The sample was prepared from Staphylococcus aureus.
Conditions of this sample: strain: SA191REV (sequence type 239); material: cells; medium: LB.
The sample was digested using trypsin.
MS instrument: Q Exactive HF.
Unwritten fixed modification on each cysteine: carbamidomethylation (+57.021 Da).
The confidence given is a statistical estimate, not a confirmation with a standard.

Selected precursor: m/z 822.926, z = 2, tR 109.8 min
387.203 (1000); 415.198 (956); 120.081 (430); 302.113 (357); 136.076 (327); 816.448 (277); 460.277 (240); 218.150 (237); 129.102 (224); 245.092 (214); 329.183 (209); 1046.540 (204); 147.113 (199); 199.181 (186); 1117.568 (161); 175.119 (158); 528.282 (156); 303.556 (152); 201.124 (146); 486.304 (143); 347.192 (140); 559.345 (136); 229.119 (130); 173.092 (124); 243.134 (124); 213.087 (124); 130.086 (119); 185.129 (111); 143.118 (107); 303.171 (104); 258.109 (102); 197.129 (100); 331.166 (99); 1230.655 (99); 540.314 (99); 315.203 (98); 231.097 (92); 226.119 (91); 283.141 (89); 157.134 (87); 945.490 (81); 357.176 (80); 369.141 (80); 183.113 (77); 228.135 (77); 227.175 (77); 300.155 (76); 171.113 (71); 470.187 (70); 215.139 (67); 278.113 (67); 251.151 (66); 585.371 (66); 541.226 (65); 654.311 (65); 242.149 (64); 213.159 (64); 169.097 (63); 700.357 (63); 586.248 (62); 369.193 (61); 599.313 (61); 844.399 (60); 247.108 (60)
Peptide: FN[-17.0265]GILATEGAEVLEAK, probability 75%
Measured neutral mass: 1643.837 Da
Peak annotations: [(147.113, "y1"), (218.150, "y2"), (347.192, "y3"), (460.277, "y4"), (559.345, "y5"), (816.448, "y8"), (945.490, "y9"), (1046.540, "y10"), (1117.568, "y11"), (1230.655, "y12"), (245.092, "b2"), (302.113, "b3"), (415.198, "b4"), (528.282, "b5"), (599.313, "b6"), (129.102, "y1-18"), (130.086, "y1-17"), (201.124, "y2-17"), (329.183, "y3-18"), (387.203, "a4"), (143.118, "int(GI-28)"), (157.134, "int(LA-28)"), (171.113, "int(GI)"), (173.092, "int(AT)"), (185.129, "int(LA)"), (199.181, "int(IL-28)"), (213.087, "int(TE-18)"), (213.159, "int(VL)"), (215.139, "int(LE-28)"), (227.175, "int(IL)"), (229.119, "int(EV)"), (231.097, "int(TE)"), (243.134, "int(LE)"), (258.109, "int(EGA)"), (300.155, "int(AEV)"), (357.176, "int(GAEV)"), (120.081, "Imm-F")]